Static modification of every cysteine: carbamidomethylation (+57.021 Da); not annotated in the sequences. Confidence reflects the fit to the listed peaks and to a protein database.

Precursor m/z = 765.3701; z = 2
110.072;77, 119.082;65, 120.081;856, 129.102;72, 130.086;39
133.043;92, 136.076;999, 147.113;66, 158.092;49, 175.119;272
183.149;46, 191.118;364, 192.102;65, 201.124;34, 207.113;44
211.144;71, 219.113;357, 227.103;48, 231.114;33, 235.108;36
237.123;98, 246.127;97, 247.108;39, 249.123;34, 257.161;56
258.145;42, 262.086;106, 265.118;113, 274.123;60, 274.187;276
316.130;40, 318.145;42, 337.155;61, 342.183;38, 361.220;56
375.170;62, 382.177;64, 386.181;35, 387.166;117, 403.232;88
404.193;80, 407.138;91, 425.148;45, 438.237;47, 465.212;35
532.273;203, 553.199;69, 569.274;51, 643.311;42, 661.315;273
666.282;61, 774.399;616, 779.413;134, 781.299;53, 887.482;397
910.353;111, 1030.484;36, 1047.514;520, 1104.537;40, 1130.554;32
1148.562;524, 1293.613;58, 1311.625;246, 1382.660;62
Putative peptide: FAYTCILEEEVR [confident, 99%]
Calculated monoisotopic mass: 1528.7232 Da
Mass error: +1.6 ppm
Explained intensity: 81%
Protein match: Intermembrane lipid transfer protein Vps13 (LOC118268319, A0A9R0EA62)
Position in protein: 335-346
Protein's organism: Spodoptera frugiperda
Fragment assignments:
110.072;77 <unassigned>, 119.082;65 <unassigned>, 120.081;856 <Imm-F>, 129.102;72 <unassigned>, 130.086;39 <unassigned>
133.043;92 <Imm-C(cam)>, 136.076;999 <Imm-Y>, 147.113;66 <unassigned>, 158.092;49 <y1-NH3>, 175.119;272 <y1>
183.149;46 <unassigned>, 191.118;364 <a2>, 192.102;65 <unassigned>, 201.124;34 <unassigned>, 207.113;44 <int. AY-CO>
211.144;71 <unassigned>, 219.113;357 <b2>, 227.103;48 <unassigned>, 231.114;33 <unassigned>, 235.108;36 <int. AY>
237.123;98 <int. YT-CO>, 246.127;97 <int. CI-CO>, 247.108;39 <int. YT-H2O>, 249.123;34 <unassigned>, 257.161;56 <y2-NH3>
258.145;42 <unassigned>, 262.086;106 <int. TC>, 265.118;113 <int. YT>, 274.123;60 <int. CI>, 274.187;276 <y2>
316.130;40 <unassigned>, 318.145;42 <unassigned>, 337.155;61 <unassigned>, 342.183;38 <unassigned>, 361.220;56 <unassigned>
375.170;62 <int. TCI>, 382.177;64 <b3>, 386.181;35 <unassigned>, 387.166;117 <unassigned>, 403.232;88 <y3>
404.193;80 <unassigned>, 407.138;91 <int. YTC-H2O>, 425.148;45 <int. YTC>, 438.237;47 <unassigned>, 465.212;35 <b4-H2O>
532.273;203 <y4>, 553.199;69 <unassigned>, 569.274;51 <unassigned>, 643.311;42 <y5-H2O>, 661.315;273 <y5>
666.282;61 <unassigned>, 774.399;616 <y6>, 779.413;134 <unassigned>, 781.299;53 <unassigned>, 887.482;397 <y7>
910.353;111 <unassigned>, 1030.484;36 <y8-NH3>, 1047.514;520 <y8>, 1104.537;40 <unassigned>, 1130.554;32 <y9-H2O>
1148.562;524 <y9>, 1293.613;58 <y10-H2O>, 1311.625;246 <y10>, 1382.660;62 <y11>

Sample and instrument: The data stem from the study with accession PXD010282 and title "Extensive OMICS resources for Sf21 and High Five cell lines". The study covers Spodoptera frugiperda and Trichoplusia ni. The digest was prepared with trypsin. Multiply charged fragments may be listed at their singly charged m/z, since the data were charge-deconvoluted.